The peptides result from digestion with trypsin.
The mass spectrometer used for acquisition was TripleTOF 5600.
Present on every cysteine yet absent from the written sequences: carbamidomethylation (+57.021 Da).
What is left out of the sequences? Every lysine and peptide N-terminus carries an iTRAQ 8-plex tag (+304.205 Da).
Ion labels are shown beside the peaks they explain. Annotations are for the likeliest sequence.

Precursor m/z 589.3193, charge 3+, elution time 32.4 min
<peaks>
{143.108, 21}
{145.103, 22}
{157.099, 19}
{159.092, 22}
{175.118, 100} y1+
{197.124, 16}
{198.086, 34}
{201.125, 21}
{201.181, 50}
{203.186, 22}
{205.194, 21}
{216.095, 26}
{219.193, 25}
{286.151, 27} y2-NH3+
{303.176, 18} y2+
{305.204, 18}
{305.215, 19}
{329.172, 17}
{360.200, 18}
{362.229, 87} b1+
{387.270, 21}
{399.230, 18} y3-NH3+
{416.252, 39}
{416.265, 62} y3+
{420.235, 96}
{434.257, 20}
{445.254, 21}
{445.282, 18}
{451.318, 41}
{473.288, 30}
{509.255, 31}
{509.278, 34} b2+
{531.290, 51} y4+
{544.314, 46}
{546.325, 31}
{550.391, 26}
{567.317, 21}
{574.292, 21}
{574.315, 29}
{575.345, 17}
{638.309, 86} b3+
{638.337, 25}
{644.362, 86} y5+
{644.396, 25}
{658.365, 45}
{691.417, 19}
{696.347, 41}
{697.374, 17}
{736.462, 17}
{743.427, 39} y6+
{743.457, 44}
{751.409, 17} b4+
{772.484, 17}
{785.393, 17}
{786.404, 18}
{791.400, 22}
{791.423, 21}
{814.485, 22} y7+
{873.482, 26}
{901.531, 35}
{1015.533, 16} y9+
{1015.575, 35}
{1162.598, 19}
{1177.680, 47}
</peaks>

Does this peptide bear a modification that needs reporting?
Yep: oxidation on M2.

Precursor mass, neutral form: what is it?
It comes to 1764.936 Da, via (m/z − 1.00728) × 3.

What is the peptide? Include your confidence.
  GM[+15.9949]ELNSAVLDIQR	0.99

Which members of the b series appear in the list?
b1, b2, b3 and b4.

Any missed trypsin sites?
Count: 0.

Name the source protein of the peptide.
SH3 domain-containing protein (NEBL, A0ABI7Y4Q7), residues 422 to 434.

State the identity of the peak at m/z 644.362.
You are looking at y5+ at m/z 644.362, which corresponds to the last 5 residues (LDIQR), charge 1+.